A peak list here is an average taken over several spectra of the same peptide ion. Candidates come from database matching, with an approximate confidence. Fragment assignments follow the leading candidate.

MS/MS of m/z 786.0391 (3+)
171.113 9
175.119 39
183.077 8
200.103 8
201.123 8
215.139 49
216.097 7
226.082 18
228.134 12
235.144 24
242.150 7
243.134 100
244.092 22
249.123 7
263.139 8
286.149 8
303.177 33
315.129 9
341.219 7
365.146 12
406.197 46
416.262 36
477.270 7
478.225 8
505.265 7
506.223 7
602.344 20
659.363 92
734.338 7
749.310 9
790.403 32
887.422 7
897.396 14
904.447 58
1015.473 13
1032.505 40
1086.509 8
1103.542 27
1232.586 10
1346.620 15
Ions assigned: 243.134: b2, 659.363: y5, 904.447: y7, 215.139: a2, 406.197: b3, 1032.505: y8, 175.119: y1, 416.262: y3, 303.177: y2, 790.403: y6, 1103.542: y9, 235.144: internal YV-CO, 244.092: internal NE, 602.344: y4, 226.082: internal NE-H2O, 1346.620: y11, 897.396: b8, 1015.473: y8-NH3, 228.134: internal IN, 1232.586: y10, 315.129: internal NEA, 263.139: internal YV, 286.149: y2-NH3, 1086.509: y9-NH3, 200.103: internal AQ, 887.422: y7-NH3, 216.097: internal NE-CO, 734.338: b7, 477.270: a4, 242.150: internal LQ, 505.265: b4
Best match: IEYVGN(+0.98)GYINEAQNMGWLQR
Confidence: 99%
Mods: deamidation on N6
Chemical formula: C104H154N28O33S
Monoisotopic mass: 2355.0954 Da
Intensity explained: 91%
Protein match: Flagellar L-ring protein (flgH, P0A6S0)
Taxon: Escherichia coli
Order not shown by the fragments: I1-E2, G5-G7

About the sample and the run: The sample was prepared from Escherichia coli. Fragmentation technique: HCD.